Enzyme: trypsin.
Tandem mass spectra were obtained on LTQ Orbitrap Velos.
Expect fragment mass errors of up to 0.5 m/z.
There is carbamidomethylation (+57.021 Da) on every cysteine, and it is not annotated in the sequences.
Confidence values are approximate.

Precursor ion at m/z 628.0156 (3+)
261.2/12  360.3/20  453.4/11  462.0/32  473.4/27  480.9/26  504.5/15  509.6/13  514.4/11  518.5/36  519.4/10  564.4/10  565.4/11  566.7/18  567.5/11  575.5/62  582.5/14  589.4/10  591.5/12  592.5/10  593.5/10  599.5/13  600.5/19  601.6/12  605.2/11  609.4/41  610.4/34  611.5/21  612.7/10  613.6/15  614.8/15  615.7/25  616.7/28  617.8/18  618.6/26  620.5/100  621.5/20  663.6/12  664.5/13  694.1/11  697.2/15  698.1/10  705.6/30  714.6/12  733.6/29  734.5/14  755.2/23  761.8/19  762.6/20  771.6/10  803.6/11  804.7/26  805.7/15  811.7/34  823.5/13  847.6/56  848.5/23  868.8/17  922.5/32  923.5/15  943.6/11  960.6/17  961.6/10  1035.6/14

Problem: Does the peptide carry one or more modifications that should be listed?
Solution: No, none.

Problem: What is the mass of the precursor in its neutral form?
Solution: It comes to 1881.025 Da, via (m/z − 1.00728) × 3.

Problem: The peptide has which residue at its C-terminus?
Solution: Residue: lysine (K).

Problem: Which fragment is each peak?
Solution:
y_2 +NK	261.2
y_3 +V	360.3
y_4 +L	473.4
y_5 +F	620.5
y_6 +I	733.6
y_7 +N	847.6
y_8 +L	960.6
y_8++	480.9
b_7	823.5
b_8 +V	922.5
b_8++	462.0
b_9 +L	1035.6
b_9++	518.5
b_10++ +N	575.5
b_12++ +IF	705.6
b_14++ +LV	811.7
y_5 iso1	621.5
y_6 iso1	734.5
y_7 iso1	848.5
b_8 iso1	923.5
y_8 iso1	961.6

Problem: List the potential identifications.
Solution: ITHLDQDVLNIFLVNK, 0.99

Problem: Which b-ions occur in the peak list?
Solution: b7, b8, b9, b10, b12 and b14.

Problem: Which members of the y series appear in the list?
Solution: y2, y3, y4, y5, y6, y7 and y8.

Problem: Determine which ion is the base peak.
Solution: You are looking at y_5 at m/z 620.5, which corresponds to the last 5 residues (FLVNK), charge 1+.

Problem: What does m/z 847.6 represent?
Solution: The ion observed at m/z 847.6 is y_7. It represents the last 7 residues (NIFLVNK), charge 1+.